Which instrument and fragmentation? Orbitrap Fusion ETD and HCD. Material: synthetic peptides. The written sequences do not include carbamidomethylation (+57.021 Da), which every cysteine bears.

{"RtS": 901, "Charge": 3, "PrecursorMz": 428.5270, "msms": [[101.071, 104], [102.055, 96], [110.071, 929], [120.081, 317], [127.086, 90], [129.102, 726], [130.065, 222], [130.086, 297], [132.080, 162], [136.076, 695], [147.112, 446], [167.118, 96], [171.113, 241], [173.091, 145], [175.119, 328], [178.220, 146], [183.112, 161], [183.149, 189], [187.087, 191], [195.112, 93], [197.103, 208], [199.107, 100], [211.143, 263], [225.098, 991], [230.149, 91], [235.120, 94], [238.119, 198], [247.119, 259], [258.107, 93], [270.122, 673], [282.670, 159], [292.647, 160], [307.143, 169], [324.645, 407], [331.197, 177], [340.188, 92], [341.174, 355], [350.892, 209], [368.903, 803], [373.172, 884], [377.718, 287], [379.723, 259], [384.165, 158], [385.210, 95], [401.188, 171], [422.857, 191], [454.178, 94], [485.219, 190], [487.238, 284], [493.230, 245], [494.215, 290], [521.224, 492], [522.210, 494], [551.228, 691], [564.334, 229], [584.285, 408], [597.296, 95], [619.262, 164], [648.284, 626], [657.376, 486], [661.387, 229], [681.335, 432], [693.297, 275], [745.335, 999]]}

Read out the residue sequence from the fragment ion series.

Precursor at m/z 428.5270 and 3+, hence neutral mass 1282.559 Da.

Beginning at water plus a proton (19.018), read the y ions from the C-terminus:
y1 147.112: +128.094 = K
y2 307.143: +160.031 = C(+57.02)
y3 454.178: +147.035 = M(+15.99)
y4 551.228: +97.050 = P
y5 648.284: +97.056 = P
y6 745.335: +97.051 = P
Whole peptide (MH+) minus the last y ion: 538.23 = residues left unassigned

That gives [gap 538.23]PPPM[+15.9949]CK; these steps do not settle the rest.

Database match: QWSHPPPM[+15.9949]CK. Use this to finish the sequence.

538.23 = QWSH (calculated 538.229)
Whole peptide: calculated 1282.559 Da, measured 1282.559.

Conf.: high, 99%
Explained peaks:
ion	m/z
a1	101.07
imm(H)	110.07
y1-H2O	129.10
y1-NH3	130.09
y1	147.11
int PP-CO	167.12
int PP	195.11
int SH-CO	197.10
int SH	225.10
int HP	235.12
b4++	270.12
y5-CH4SO++	292.65
y2	307.14
y5++	324.65
y6-CH4SO++	341.17
y6++	373.17
b3-H2O	384.17
y3	454.18
y8++	485.22
y4-CH4SO	487.24
b4-H2O	521.22
b4-NH3	522.21
y4	551.23
y5-CH4SO	584.29
b5-NH3	619.26
y5	648.28
y6-CH4SO	681.34
y6	745.34